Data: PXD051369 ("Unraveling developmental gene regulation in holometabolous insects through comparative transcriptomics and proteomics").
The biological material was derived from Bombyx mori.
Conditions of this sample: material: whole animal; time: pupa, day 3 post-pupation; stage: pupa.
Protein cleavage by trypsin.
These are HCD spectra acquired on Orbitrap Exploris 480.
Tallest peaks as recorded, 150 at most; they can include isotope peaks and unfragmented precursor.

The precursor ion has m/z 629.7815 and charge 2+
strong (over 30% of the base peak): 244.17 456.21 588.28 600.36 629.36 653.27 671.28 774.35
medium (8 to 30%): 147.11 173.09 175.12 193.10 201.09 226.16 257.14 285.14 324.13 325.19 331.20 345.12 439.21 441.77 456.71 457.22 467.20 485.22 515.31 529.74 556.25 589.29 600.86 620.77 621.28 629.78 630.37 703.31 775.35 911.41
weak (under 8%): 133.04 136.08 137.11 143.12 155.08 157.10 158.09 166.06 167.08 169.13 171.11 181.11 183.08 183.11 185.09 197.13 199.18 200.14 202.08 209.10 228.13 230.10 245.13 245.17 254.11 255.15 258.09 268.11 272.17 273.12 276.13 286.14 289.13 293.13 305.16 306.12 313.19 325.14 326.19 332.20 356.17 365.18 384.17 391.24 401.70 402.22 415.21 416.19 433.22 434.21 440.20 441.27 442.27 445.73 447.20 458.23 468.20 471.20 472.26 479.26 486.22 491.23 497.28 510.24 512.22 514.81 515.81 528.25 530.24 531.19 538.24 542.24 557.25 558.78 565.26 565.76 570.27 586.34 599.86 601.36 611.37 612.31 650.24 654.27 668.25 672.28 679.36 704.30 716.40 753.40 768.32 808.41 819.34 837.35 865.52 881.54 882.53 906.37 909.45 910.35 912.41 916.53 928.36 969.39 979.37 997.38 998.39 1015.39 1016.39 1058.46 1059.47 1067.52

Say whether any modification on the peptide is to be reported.
Yes, specifically carbamidomethylation on C8.

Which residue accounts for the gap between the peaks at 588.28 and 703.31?
Difference 115.03, in line with aspartate (D) (residue mass 115.03).

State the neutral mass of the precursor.
1257.548 Da = 2 × (m/z − 1.00728).

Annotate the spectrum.
147.11 (y1) | 244.17 (y2) | 331.20 (y3) | 491.23 (y4) | 588.28 (y5) | 703.31 (y6) | 774.35 (y7) | 911.41 (y8) | 456.21 (y8++) | 529.74 (y9++) | 565.26 (y10++) | 201.09 (b2) | 485.22 (b4) | 556.25 (b5) | 671.28 (b6) | 928.36 (b8) | 1015.39 (b9) | 226.16 (y2-H2O) | 313.19 (y3-H2O) | 570.27 (y5-H2O) | 447.20 (y8-H2O++) | 183.08 (b2-H2O) | 467.20 (b4-H2O) | 538.24 (b5-H2O) | 653.27 (b6-H2O) | 910.35 (b8-H2O) | 997.38 (b9-H2O) | 173.09 (a2) | 457.22 (a4) | 620.77 (p-H2O++) | 629.78 (p++) | 157.10 (internal SP-CO) | 167.08 (internal SP-H2O) | 181.11 (internal HA-CO) | 185.09 (internal SP) | 209.10 (internal HA) | 230.10 (internal PC[Carbamidomethyl]-CO) | 257.14 (internal FH-CO) | 258.09 (internal PC[Carbamidomethyl]) | 285.14 (internal FH) | 324.13 (internal HAD) | 345.12 (internal PC[Carbamidomethyl]S) | 356.17 (internal AFH) | 471.20 (internal FHAD) | 133.04 (C(cam) immonium) | 245.17 (y2 isotope) | 286.14 (internal FH isotope) | 325.14 (internal HAD isotope) | 332.20 (y3 isotope) | 456.71 (y8++ isotope) | 458.23 (a4 isotope) | 486.22 (b4 isotope) | 530.24 (y9++ isotope) | 557.25 (b5 isotope) | 565.76 (y10++ isotope) | 589.29 (y5 isotope) | 621.28 (p-H2O++ isotope) | 654.27 (b6-H2O isotope) | 672.28 (b6 isotope) | 775.35 (y7 isotope) | 912.41 (y8 isotope) | 998.39 (b9-H2O isotope) | 1016.39 (b9 isotope)

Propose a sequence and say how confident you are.
EAFHADPC[Carbamidomethyl]SPK (confident)

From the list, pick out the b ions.
b2, b4, b5, b6, b8 and b9.

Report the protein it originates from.
Apolipophorins (A0A8R2AHC4), residues 502 to 512 (not unique: other genes encoding it, 2).